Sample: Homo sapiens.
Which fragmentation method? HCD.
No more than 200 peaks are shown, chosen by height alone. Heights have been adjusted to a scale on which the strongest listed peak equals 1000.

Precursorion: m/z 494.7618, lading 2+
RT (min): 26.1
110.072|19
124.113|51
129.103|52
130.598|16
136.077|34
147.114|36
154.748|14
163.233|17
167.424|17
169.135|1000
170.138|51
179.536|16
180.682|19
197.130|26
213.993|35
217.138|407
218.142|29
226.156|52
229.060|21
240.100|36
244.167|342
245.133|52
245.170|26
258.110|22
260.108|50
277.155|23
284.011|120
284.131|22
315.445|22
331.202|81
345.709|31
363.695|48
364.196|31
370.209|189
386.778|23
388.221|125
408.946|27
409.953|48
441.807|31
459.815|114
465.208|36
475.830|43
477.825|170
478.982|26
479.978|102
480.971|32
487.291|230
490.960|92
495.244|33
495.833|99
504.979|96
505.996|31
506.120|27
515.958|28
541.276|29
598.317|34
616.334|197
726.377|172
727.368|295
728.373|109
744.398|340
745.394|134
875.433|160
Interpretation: LMQEVGSPK, probability 0.99
Modifications: none; Elemental formula: C42H73N11O14S; Monoisotopic mass: 987.5059 Da; Precursor error: +3.2 ppm; Bonds covered: 8 of 8; Residues whose order the peaks leave open: none
Annotation:
mz,ion
147.114,y1 +K
244.167,y2 +P
331.202,y3 +S
388.221,y4 +G
487.291,y5 +V
616.334,y6 +E
744.398,y7 +Q
875.433,y8 +M
245.133,b2 +LM
129.103,y1-H2O
226.156,y2-H2O
370.209,y4-H2O
598.317,y6-H2O
726.377,y7-H2O
727.368,y7-NH3
363.695,y7-H2O^2
217.138,a2
240.100,QE-H2O internal
258.110,QE internal
260.108,MQ internal
218.142,a2 13C
245.170,y2 13C
364.196,y7-H2O^2 13C
728.373,y7-NH3 13C